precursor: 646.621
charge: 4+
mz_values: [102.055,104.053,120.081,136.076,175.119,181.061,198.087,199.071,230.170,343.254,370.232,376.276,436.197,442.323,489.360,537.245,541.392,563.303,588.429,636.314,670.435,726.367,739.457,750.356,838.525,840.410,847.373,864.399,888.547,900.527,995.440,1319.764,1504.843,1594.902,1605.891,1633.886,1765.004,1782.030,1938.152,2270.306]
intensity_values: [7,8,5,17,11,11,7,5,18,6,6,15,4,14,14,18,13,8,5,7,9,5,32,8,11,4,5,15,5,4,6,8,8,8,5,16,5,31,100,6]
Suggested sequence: (tmt)-ELVFK(tmt)EDGQEYAQVIK(tmt)
Confidence: probable
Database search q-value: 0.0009
Identified fragments: 376.276 = y1 | 489.360 = y2 | 588.429 = y3 | 1319.764 = b7 | 1504.843 = b9 | 1633.886 = b10 | 1605.891 = a10 | 102.055 = imm E | 120.081 = imm F | 136.076 = imm Y | 230.170 = intact tag

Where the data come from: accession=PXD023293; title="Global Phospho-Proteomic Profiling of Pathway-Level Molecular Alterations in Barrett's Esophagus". organism=Homo sapiens. Proteins were proteolysed with trypsin. Run on Q Exactive HF-X. Where isotope peaks gave a fragment's charge, it was converted to its singly charged m/z.